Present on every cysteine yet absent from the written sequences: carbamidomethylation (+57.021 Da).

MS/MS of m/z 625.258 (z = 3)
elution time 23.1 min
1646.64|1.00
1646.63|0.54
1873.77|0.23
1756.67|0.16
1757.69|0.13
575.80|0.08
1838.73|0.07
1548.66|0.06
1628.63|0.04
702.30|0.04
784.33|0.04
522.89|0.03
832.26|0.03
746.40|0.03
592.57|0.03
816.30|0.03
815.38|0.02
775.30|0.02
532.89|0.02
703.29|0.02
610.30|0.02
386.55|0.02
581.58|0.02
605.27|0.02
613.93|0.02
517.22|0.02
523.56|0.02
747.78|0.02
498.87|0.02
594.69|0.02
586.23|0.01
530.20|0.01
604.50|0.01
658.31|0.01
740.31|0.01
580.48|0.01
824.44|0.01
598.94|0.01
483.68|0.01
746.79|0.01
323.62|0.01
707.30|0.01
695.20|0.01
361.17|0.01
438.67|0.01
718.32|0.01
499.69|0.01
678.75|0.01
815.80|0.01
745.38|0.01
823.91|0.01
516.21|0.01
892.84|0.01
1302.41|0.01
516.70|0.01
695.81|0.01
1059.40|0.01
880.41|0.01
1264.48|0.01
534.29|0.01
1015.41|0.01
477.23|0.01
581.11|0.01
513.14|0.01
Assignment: VQPGHCY[+79.9663]HLY[+79.9663]NGLR [90%]
Chemical formula: C76H114N24O26P2S
Intensity explained: 47%
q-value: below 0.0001
Source protein: ATP-dependent DNA/RNA helicase DHX36 (DHX36, Q9H2U1)
Protein positions: 606-619
Taxon: Homo sapiens
Observed mass: 1872.752 Da
Identified fragments: 702.30: y5; 815.38: y6 +L; 746.79: y10 2+; 775.30: y11 2+ +G; 1646.64: y12 +P; 1059.40: b8; 530.20: b8 2+; 1757.69: y13-NH3; 1873.77: precursor; 832.26: internal PGHCY[+79.9663]H

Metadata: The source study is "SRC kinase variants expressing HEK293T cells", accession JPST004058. The analysed material came from Homo sapiens. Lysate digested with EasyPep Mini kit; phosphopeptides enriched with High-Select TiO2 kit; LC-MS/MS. Sample conditions: strain: HEK293T; material: cell lysate; extract: TiO2 phosphopeptide enrichment. Enzyme used for proteolysis: trypsin.